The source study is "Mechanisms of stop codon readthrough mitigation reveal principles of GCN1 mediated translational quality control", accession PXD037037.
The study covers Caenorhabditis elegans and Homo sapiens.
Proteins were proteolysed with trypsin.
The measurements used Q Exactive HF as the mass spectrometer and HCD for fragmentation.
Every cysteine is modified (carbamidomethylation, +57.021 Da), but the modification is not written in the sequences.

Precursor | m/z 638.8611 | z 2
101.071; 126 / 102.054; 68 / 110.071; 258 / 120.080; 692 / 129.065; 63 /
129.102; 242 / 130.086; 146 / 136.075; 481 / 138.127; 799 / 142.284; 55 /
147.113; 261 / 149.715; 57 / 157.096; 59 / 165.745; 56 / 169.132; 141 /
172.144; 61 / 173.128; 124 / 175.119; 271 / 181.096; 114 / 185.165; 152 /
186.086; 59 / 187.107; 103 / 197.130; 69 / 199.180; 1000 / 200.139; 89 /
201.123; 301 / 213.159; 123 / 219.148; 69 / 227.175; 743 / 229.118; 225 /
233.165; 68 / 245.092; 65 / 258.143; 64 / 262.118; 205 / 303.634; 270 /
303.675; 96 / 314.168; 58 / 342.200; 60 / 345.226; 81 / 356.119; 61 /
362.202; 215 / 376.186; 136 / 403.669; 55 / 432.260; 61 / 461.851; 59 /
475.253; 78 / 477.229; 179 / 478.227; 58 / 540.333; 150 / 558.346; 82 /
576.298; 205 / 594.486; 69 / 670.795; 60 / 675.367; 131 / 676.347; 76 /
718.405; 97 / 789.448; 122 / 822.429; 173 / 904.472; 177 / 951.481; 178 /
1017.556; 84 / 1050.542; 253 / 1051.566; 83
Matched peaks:
| m/z | ion |
|---|---|
| 147.113 | y1 +K |
| 362.202 | y3 +SQ |
| 477.229 | y4 +D |
| 576.298 | y5 +V |
| 675.367 | y6 +V |
| 822.429 | y7 +F |
| 951.481 | y8 +E |
| 1050.542 | y9 +V |
| 227.175 | b2 +IL |
| 129.102 | y1-H2O |
| 130.086 | y1-NH3 |
| 258.143 | y2-NH3 |
| 199.180 | a2 |
| 314.168 | VVD internal |
| 342.200 | LVE internal |
| 376.186 | VEF internal |
| 475.253 | VEFV internal |
| 101.071 | Q immonium |
| 102.054 | E immonium |
| 120.080 | F immonium |
Leading candidate: ILVEFVVDSQK - 99%
Chemical formula: C59H97N13O18 | Calculated monoisotopic mass: 1275.7075 Da | Bond coverage: 8 of 10 | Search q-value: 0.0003 | Protein: Outer kinetochore KNL1 complex subunit ZWINT (ZWINT, O95229) | Protein positions: 38-48 | Precursor neutral mass: 1275.708 Da